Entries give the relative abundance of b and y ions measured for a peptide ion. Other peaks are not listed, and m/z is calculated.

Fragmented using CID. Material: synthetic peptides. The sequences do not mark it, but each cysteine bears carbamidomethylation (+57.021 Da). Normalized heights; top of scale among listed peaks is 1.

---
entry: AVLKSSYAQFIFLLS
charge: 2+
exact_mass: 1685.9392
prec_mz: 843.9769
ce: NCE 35
mz: [284.197, 332.218, 375.213, 410.732, 412.292, 474.761, 479.286, 499.324, 548.295, 586.356, 592.370, 604.837, 678.372, 702.382, 734.914, 739.439, 749.419, 758.924, 791.456, 808.458, 820.456, 867.497, 938.535, 948.515, 1095.583, 1101.598, 1188.630, 1208.667, 1275.662, 1355.736, 1403.757, 1468.820, 1516.841]
intensity: [0.008, 0.014, 0.009, 0.002, 0.027, 0.002, 0.054, 0.011, 0.008, 0.019, 0.025, 0.062, 0.361, 0.011, 1.000, 0.079, 0.078, 0.042, 0.764, 0.014, 0.067, 0.025, 0.028, 0.108, 0.066, 0.010, 0.004, 0.184, 0.015, 0.086, 0.004, 0.043, 0.001]
annotation: ["b(3)", "y(3)", "b(7)^2", "b(8)^2", "b(4)", "b(9)^2", "y(4)", "b(5)", "b(10)^2", "b(6)", "y(5)", "b(11)^2", "b(12)^2", "y(12)^2", "b(13)^2", "y(6)", "b(7)", "y(13)^2", "b(14)^2", "y(14)^2", "b(8)", "y(7)", "y(8)", "b(9)", "b(10)", "y(9)", "y(10)", "b(11)", "y(11)", "b(12)", "y(12)", "b(13)", "y(13)"]

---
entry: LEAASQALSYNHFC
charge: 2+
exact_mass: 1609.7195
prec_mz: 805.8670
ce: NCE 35
mz: [243.134, 314.171, 326.117, 385.208, 463.176, 472.240, 570.251, 577.219, 600.299, 643.312, 649.285, 671.336, 684.804, 716.846, 740.282, 749.325, 784.420, 827.314, 871.452, 940.398, 1011.435, 1034.515, 1139.494, 1148.558, 1226.526, 1285.617, 1297.563, 1368.600, 1432.686, 1497.643]
intensity: [0.027, 0.070, 0.051, 0.044, 0.090, 0.025, 0.014, 0.237, 0.071, 0.039, 0.047, 0.173, 0.190, 0.111, 0.407, 0.059, 0.442, 1.000, 0.126, 0.422, 0.319, 0.067, 0.121, 0.051, 0.215, 0.081, 0.077, 0.056, 0.107, 0.001]
annotation: ["b(2)", "b(3)", "y(2)", "b(4)", "y(3)", "b(5)", "y(9)^2", "y(4)", "b(6)", "b(12)^2", "y(11)^2", "b(7)", "y(12)^2", "b(13)^2", "y(5)", "y(13)^2", "b(8)", "y(6)", "b(9)", "y(7)", "y(8)", "b(10)", "y(9)", "b(11)", "y(10)", "b(12)", "y(11)", "y(12)", "b(13)", "y(13)"]

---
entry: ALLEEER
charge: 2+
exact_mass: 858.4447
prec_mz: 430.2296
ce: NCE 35
mz: [175.119, 185.128, 281.627, 298.213, 304.162, 338.169, 394.711, 433.204, 556.298, 562.247, 675.331, 685.340, 788.415]
intensity: [0.020, 0.268, 0.001, 0.113, 0.053, 0.318, 0.045, 0.006, 0.022, 0.334, 1.000, 0.013, 0.006]
annotation: ["y(1)", "b(2)", "y(4)^2", "b(3)", "y(2)", "y(5)^2", "y(6)^2", "y(3)", "b(5)", "y(4)", "y(5)", "b(6)", "y(6)"]

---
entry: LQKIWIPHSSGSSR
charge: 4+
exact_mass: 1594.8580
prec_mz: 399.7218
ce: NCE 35
mz: [175.095, 175.119, 242.150, 242.168, 247.122, 262.151, 290.638, 309.826, 335.208, 339.540, 349.183, 359.167, 368.550, 370.245, 397.561, 406.204, 407.694, 409.547, 440.276, 445.579, 452.246, 464.236, 474.589, 483.329, 493.237, 494.932, 508.806, 552.322, 557.275, 580.269, 595.838, 613.817, 624.348, 667.864, 669.408, 677.865, 711.380, 717.327, 741.894, 782.492, 814.380, 879.545, 927.464]
intensity: [0.072, 0.072, 0.142, 0.142, 0.008, 0.029, 0.138, 0.020, 0.118, 0.333, 0.039, 0.160, 0.132, 0.066, 0.001, 0.216, 0.687, 0.011, 0.078, 0.014, 0.635, 0.152, 0.017, 1.000, 0.149, 0.618, 0.176, 0.018, 0.164, 0.193, 0.024, 0.089, 0.015, 0.005, 0.091, 0.002, 0.002, 0.011, 0.001, 0.023, 0.027, 0.008, 0.001]
annotation: ["y(3)^2", "y(1)", "b(2)", "b(4)^2", "y(5)^2", "y(2)", "y(6)^2", "y(9)^3", "b(5)^2", "b(8)^3", "y(3)", "y(7)^2", "b(9)^3", "b(3)", "b(10)^3", "y(4)", "y(8)^2", "y(11)^3", "b(7)^2", "b(12)^3", "y(12)^3", "y(9)^2", "b(13)^3", "b(4)", "y(5)", "y(13)^3", "b(8)^2", "b(9)^2", "y(10)^2", "y(6)", "b(10)^2", "y(11)^2", "b(11)^2", "b(12)^2", "b(5)", "y(12)^2", "b(13)^2", "y(7)", "y(13)^2", "b(6)", "y(8)", "b(7)", "y(9)"]

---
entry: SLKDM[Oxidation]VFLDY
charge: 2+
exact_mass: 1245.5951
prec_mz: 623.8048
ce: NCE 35
mz: [182.081, 201.123, 296.144, 297.108, 329.218, 410.192, 419.212, 444.245, 475.754, 533.268, 557.261, 580.289, 591.281, 656.329, 690.349, 803.364, 837.417, 918.391, 950.502, 1046.486, 1065.529]
intensity: [0.071, 0.034, 0.011, 0.424, 0.030, 0.137, 0.067, 0.046, 0.086, 1.000, 0.279, 0.036, 0.107, 0.038, 0.389, 0.013, 0.303, 0.086, 0.618, 0.155, 0.314]
annotation: ["y(1)", "b(2)", "b(5)^2", "y(2)", "b(3)", "y(3)", "b(7)^2", "b(4)", "b(8)^2", "b(9)^2", "y(4)", "y(9)^2", "b(5)", "y(5)", "b(6)", "y(6)", "b(7)", "y(7)", "b(8)", "y(8)", "b(9)"]

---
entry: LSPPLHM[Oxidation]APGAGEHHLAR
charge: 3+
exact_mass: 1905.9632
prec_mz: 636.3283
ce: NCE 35
mz: [201.123, 246.156, 248.653, 298.176, 317.183, 323.190, 359.240, 381.704, 395.229, 410.215, 432.226, 445.733, 474.244, 496.299, 508.313, 509.263, 522.770, 544.781, 558.289, 573.292, 633.358, 645.372, 700.336, 706.343, 756.878, 762.401, 774.872, 792.407, 805.404, 819.422, 831.414, 853.931, 863.444, 866.933, 890.459, 947.481, 960.497, 1017.519, 1044.533, 1088.556, 1115.570, 1145.577, 1262.606, 1274.620]
intensity: [0.036, 0.060, 0.025, 0.029, 0.189, 0.007, 0.086, 0.032, 0.019, 0.069, 0.043, 0.124, 0.022, 0.208, 0.138, 0.059, 0.208, 0.038, 0.157, 0.111, 0.020, 0.063, 0.204, 0.051, 0.062, 0.052, 0.077, 0.024, 0.501, 0.088, 0.124, 1.000, 0.032, 0.145, 0.041, 0.025, 0.013, 0.013, 0.047, 0.007, 0.009, 0.006, 0.005, 0.015]
annotation: ["b(2)", "y(2)", "y(4)^2", "b(3)", "y(5)^2", "b(6)^2", "y(3)", "y(6)^2", "b(4)", "y(7)^2", "b(8)^2", "y(8)^2", "y(9)^2", "y(4)", "b(5)", "b(10)^2", "y(10)^2", "b(11)^2", "y(11)^2", "b(12)^2", "y(5)", "b(6)", "y(13)^2", "b(14)^2", "y(14)^2", "y(6)", "b(15)^2", "b(7)", "y(15)^2", "y(7)", "b(16)^2", "y(16)^2", "b(8)", "b(17)^2", "y(8)", "y(9)", "b(9)", "b(10)", "y(10)", "b(11)", "y(11)", "b(12)", "y(12)", "b(13)"]

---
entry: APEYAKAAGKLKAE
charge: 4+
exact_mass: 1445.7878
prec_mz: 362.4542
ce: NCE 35
mz: [148.060, 169.097, 196.795, 219.098, 230.642, 263.161, 294.689, 298.140, 323.200, 329.847, 347.193, 366.190, 367.541, 383.892, 394.237, 401.708, 410.240, 426.907, 430.219, 433.919, 459.258, 461.203, 493.803, 494.267, 532.240, 550.809, 575.335, 588.372, 614.856, 639.856, 645.393, 660.335, 716.430, 731.372, 787.467, 802.409, 859.431]
intensity: [0.003, 0.005, 0.001, 0.002, 0.009, 0.002, 0.002, 0.003, 0.002, 0.011, 0.005, 0.001, 0.001, 0.013, 0.010, 0.001, 0.007, 0.077, 0.002, 0.005, 1.000, 0.007, 0.004, 0.009, 0.002, 0.001, 0.019, 0.001, 0.003, 0.010, 0.002, 0.001, 0.001, 0.001, 0.001, 0.001, 0.001]
annotation: ["y(1)", "b(2)", "y(5)^3", "y(2)", "y(4)^2", "y(8)^3", "y(5)^2", "b(3)", "y(6)^2", "b(10)^3", "y(3)", "b(7)^2", "b(11)^3", "y(11)^3", "y(8)^2", "b(8)^2", "b(12)^3", "y(12)^3", "b(9)^2", "b(13)^3", "y(13)^3", "b(4)", "y(10)^2", "b(10)^2", "b(5)", "b(11)^2", "y(11)^2", "y(5)", "b(12)^2", "y(12)^2", "y(6)", "b(6)", "y(7)", "b(7)", "y(8)", "b(8)", "b(9)"]

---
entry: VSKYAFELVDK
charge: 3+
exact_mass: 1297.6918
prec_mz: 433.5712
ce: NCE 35
mz: [147.113, 181.108, 187.108, 237.650, 262.140, 275.155, 302.171, 315.203, 348.689, 361.208, 375.705, 411.224, 413.211, 469.753, 474.292, 478.266, 492.755, 519.287, 549.303, 556.803, 576.800, 600.319, 603.335, 696.372, 750.403, 821.440, 825.414, 938.498, 984.504]
intensity: [0.015, 0.002, 0.032, 0.029, 0.047, 0.008, 0.008, 0.009, 0.075, 0.136, 0.054, 0.001, 0.129, 0.028, 0.229, 0.003, 0.008, 0.011, 0.041, 0.283, 0.019, 1.000, 0.134, 0.039, 0.014, 0.006, 0.041, 0.005, 0.014]
annotation: ["y(1)", "y(3)^2", "b(2)", "y(4)^2", "y(2)", "b(5)^2", "y(5)^2", "b(3)", "b(6)^2", "y(3)", "y(6)^2", "y(7)^2", "b(7)^2", "b(8)^2", "y(4)", "b(4)", "y(8)^2", "b(9)^2", "b(5)", "y(9)^2", "b(10)^2", "y(10)^2", "y(5)", "b(6)", "y(6)", "y(7)", "b(7)", "b(8)", "y(8)"]

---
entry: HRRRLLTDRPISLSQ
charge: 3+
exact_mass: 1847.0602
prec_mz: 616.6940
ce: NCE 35
mz: [234.108, 294.167, 303.688, 347.193, 360.230, 434.225, 450.268, 458.248, 467.296, 508.772, 524.810, 547.309, 565.314, 602.860, 606.370, 644.361, 651.387, 699.907, 707.929, 719.454, 751.445, 777.957, 800.462, 807.987, 832.538, 851.503, 915.489, 933.585, 1016.537, 1048.612, 1129.621, 1204.713, 1242.705, 1398.806]
intensity: [0.057, 0.031, 0.041, 0.019, 0.022, 0.042, 0.071, 0.057, 0.056, 0.100, 0.436, 0.057, 0.092, 1.000, 0.055, 0.070, 0.019, 0.134, 0.038, 0.030, 0.045, 0.154, 0.438, 0.054, 0.021, 0.222, 0.042, 0.011, 0.028, 0.013, 0.019, 0.002, 0.041, 0.002]
annotation: ["y(2)", "b(2)", "b(4)^2", "y(3)", "b(5)^2", "y(4)", "b(3)", "y(8)^2", "b(7)^2", "y(9)^2", "b(8)^2", "y(5)", "y(10)^2", "b(9)^2", "b(4)", "y(6)", "b(10)^2", "y(12)^2", "b(11)^2", "b(5)", "b(12)^2", "y(13)^2", "y(7)", "b(13)^2", "b(6)", "b(14)^2", "y(8)", "b(7)", "y(9)", "b(8)", "y(10)", "b(9)", "y(11)", "y(12)"]

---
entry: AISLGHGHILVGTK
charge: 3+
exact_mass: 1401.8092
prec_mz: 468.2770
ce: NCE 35
mz: [147.113, 153.095, 185.128, 248.160, 272.160, 290.166, 305.182, 315.713, 318.677, 385.245, 387.206, 404.250, 412.753, 442.266, 443.748, 481.283, 500.290, 509.793, 517.334, 549.825, 566.335, 579.325, 628.859, 630.419, 666.393, 767.477, 773.405, 824.499, 999.573, 1018.579, 1098.642, 1155.663]
intensity: [0.010, 0.001, 0.434, 0.007, 0.134, 0.007, 0.045, 0.041, 0.001, 0.053, 0.076, 0.122, 0.098, 0.025, 0.134, 0.157, 0.111, 1.000, 0.179, 0.040, 0.845, 0.025, 0.057, 0.113, 0.153, 0.020, 0.046, 0.061, 0.002, 0.003, 0.001, 0.001]
annotation: ["y(1)", "y(3)^2", "b(2)", "y(2)", "b(3)", "b(6)^2", "y(3)", "y(6)^2", "b(7)^2", "b(4)", "b(8)^2", "y(4)", "y(8)^2", "b(5)", "b(9)^2", "y(9)^2", "b(10)^2", "y(10)^2", "y(5)", "b(11)^2", "y(11)^2", "b(6)", "b(13)^2", "y(6)", "y(13)^2", "y(7)", "b(8)", "y(8)", "b(10)", "y(10)", "b(11)", "b(12)"]

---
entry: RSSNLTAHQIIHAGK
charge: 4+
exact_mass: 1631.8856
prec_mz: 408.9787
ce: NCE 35
mz: [138.082, 138.089, 147.113, 166.090, 175.776, 204.134, 206.619, 223.111, 244.140, 256.157, 263.161, 275.171, 279.653, 301.843, 319.703, 325.523, 330.177, 331.172, 359.205, 365.696, 370.200, 383.732, 396.900, 412.230, 434.225, 445.215, 452.262, 453.581, 477.260, 487.780, 492.935, 496.267, 498.254, 525.314, 538.304, 554.797, 558.299, 594.846, 611.339, 638.398, 651.867, 659.347, 679.868, 695.383, 715.387, 730.384, 738.900, 766.457, 867.443, 903.516, 974.553, 1221.670]
intensity: [0.005, 0.005, 0.089, 0.012, 0.004, 0.036, 0.098, 0.020, 0.036, 0.010, 0.017, 0.151, 0.038, 0.179, 0.027, 0.158, 0.144, 0.077, 0.206, 0.047, 0.022, 0.070, 0.302, 0.073, 0.135, 0.718, 0.563, 0.195, 0.244, 0.889, 1.000, 0.274, 0.155, 0.262, 0.948, 0.162, 0.227, 0.147, 0.108, 0.066, 0.009, 0.041, 0.006, 0.007, 0.002, 0.037, 0.004, 0.064, 0.004, 0.001, 0.002, 0.001]
annotation: ["y(4)^3", "y(3)^2", "y(1)", "b(3)^2", "y(5)^3", "y(2)", "y(4)^2", "b(4)^2", "b(2)", "y(7)^3", "y(5)^2", "y(3)", "b(5)^2", "y(8)^3", "y(6)^2", "y(9)^3", "b(6)^2", "b(3)", "y(10)^3", "b(7)^2", "b(10)^3", "y(7)^2", "y(11)^3", "y(4)", "b(8)^2", "b(4)", "y(8)^2", "b(12)^3", "b(13)^3", "y(9)^2", "y(14)^3", "b(14)^3", "b(9)^2", "y(5)", "y(10)^2", "b(10)^2", "b(5)", "y(11)^2", "b(11)^2", "y(6)", "y(12)^2", "b(6)", "b(12)^2", "y(13)^2", "b(13)^2", "b(7)", "y(14)^2", "y(7)", "b(8)", "y(8)", "y(9)", "b(11)"]

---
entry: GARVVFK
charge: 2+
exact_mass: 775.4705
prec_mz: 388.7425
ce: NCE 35
mz: [129.066, 147.113, 192.621, 242.156, 285.167, 294.181, 315.690, 360.232, 384.235, 393.250, 483.304, 492.318, 630.372, 648.419, 719.456]
intensity: [0.296, 0.086, 0.011, 0.095, 0.026, 0.033, 0.158, 1.000, 0.022, 0.006, 0.077, 0.043, 0.129, 0.037, 0.043]
annotation: ["b(2)", "y(1)", "b(4)^2", "b(5)^2", "b(3)", "y(2)", "b(6)^2", "y(6)^2", "b(4)", "y(3)", "b(5)", "y(4)", "b(6)", "y(5)", "y(6)"]

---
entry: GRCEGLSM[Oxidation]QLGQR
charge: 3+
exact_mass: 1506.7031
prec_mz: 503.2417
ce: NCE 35
mz: [152.092, 175.119, 214.130, 237.145, 252.105, 280.616, 301.174, 303.178, 337.158, 360.199, 374.160, 374.692, 380.674, 418.208, 454.192, 473.283, 503.203, 503.261, 518.221, 560.225, 567.782, 574.763, 601.342, 603.274, 667.303, 673.309, 725.848, 748.377, 760.341, 835.409, 907.376, 948.493, 1005.515, 1035.435]
intensity: [0.001, 0.046, 0.010, 0.009, 0.002, 0.006, 0.024, 0.055, 0.104, 0.664, 0.014, 0.103, 0.088, 0.375, 0.217, 0.230, 0.002, 0.002, 0.215, 0.029, 0.010, 1.000, 0.212, 0.119, 0.159, 0.256, 0.005, 0.064, 0.089, 0.087, 0.025, 0.002, 0.001, 0.016]
annotation: ["y(2)^2", "y(1)", "b(2)", "y(4)^2", "b(4)^2", "b(5)^2", "y(5)^2", "y(2)", "b(6)^2", "y(3)", "b(3)", "y(6)^2", "b(7)^2", "y(7)^2", "b(8)^2", "y(4)", "b(4)", "y(9)^2", "b(9)^2", "b(5)", "y(10)^2", "b(10)^2", "y(5)", "b(11)^2", "b(12)^2", "b(6)", "y(12)^2", "y(6)", "b(7)", "y(7)", "b(8)", "y(8)", "y(9)", "b(9)"]